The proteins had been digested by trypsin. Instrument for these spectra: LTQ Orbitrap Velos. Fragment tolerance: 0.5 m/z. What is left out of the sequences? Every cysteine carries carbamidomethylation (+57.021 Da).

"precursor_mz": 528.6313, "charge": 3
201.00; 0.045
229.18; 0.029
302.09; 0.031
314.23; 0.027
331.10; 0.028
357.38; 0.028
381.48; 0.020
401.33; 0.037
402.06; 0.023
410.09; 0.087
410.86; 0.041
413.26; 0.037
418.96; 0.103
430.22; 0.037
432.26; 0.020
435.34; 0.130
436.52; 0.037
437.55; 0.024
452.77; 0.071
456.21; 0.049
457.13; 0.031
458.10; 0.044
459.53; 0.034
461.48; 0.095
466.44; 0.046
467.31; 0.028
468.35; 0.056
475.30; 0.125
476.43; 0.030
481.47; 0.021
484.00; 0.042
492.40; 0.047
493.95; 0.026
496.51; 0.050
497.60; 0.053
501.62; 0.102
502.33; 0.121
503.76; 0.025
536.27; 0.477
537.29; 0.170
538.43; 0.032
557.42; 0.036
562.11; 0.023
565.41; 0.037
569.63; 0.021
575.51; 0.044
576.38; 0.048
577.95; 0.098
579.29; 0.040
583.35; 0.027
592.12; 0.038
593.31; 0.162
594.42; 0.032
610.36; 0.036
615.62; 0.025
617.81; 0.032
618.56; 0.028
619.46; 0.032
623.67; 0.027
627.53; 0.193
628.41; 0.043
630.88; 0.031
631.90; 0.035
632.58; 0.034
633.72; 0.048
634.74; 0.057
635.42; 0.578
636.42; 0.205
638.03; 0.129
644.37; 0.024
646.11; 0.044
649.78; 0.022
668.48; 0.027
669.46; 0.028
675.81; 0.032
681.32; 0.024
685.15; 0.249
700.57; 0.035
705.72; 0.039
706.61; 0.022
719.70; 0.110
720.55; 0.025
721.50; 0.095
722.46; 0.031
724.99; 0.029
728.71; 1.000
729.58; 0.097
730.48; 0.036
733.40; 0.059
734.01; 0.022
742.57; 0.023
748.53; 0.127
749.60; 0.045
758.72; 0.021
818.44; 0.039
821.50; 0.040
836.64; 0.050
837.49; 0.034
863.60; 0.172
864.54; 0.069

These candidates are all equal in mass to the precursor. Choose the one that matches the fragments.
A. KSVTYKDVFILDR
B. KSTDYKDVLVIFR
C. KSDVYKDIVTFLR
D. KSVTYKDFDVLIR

Option C. Matches among the b and y ions: 8 for A, 9 for B, 20 for C and 11 for D.

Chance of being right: 99%
Labelled peaks: 418.96 (b7++ or y10+++); 430.22 (b4); 435.34 (y3); 436.52 (y3 isotope); 475.30 (b8++); 536.27 (y4); 537.29 (y4 isotope); 577.95 (y9++); 593.31 (b5); 594.42 (b5 isotope); 627.53 (y10++); 635.42 (y5); 636.42 (y5 isotope); 685.15 (y11++); 721.50 (b6); 722.46 (b6 isotope); 728.71 (y12++); 748.53 (y6); 749.60 (y6 isotope); 863.60 (y7); 864.54 (y7 isotope)